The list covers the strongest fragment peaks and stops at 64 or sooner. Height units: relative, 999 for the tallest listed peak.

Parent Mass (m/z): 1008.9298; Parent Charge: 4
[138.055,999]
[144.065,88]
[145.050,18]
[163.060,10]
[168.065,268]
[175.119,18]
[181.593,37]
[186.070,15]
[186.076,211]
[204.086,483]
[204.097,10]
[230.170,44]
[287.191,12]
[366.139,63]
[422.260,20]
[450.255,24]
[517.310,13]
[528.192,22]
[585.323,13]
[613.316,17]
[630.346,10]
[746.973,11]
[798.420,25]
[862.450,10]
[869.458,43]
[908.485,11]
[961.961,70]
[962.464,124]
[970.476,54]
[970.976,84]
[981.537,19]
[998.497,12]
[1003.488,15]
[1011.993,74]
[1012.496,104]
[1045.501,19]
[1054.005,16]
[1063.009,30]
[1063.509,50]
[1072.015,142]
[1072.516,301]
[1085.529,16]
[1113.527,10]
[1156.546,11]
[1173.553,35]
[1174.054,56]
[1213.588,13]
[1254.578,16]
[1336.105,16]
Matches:
  (tmt)-GYYNQSEAGSHTLQR carrying about 2093 Da of N-glycan of unsettled composition: strong, 90%
Precursor neutral mass: 4031.690 Da
Peak annotations: {"175.119": "y1 +R", "517.310": "y4 +TLQ", "798.420": "y7 +GSH", "869.458": "y8 +A", "998.497": "y9 +E", "1085.529": "y10 +S", "1213.588": "y11 +Q", "287.191": "b1 +(tmt)-G", "450.255": "b2 +Y", "613.316": "b3 +Y", "422.260": "a2", "585.323": "a3", "138.055": "oxonium HexNAc fragment", "144.065": "oxonium HexNAc fragment", "168.065": "oxonium HexNAc-2H2O", "186.076": "oxonium HexNAc-H2O", "204.086": "oxonium HexNAc", "366.139": "oxonium HexHexNAc", "528.192": "oxonium Hex2HexNAc", "970.476": "Y0++", "1072.015": "Y1++", "1173.553": "Y2++", "1254.578": "Y3++", "230.170": "intact tag", "970.976": "Y0++ 13C", "1072.516": "Y1++ 13C", "1174.054": "Y2++ 13C"}

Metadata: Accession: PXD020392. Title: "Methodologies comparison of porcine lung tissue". In terms of species, the sample is from Sus scrofa domesticus. Sample details: material: lung tissue; tmt mix: control and hydrogen sulfide inhalation lung samples; fraction: fraction 4. enzyme=trypsin. Fragmentation was carried out by HCD, with Orbitrap Fusion Lumos as the instrument.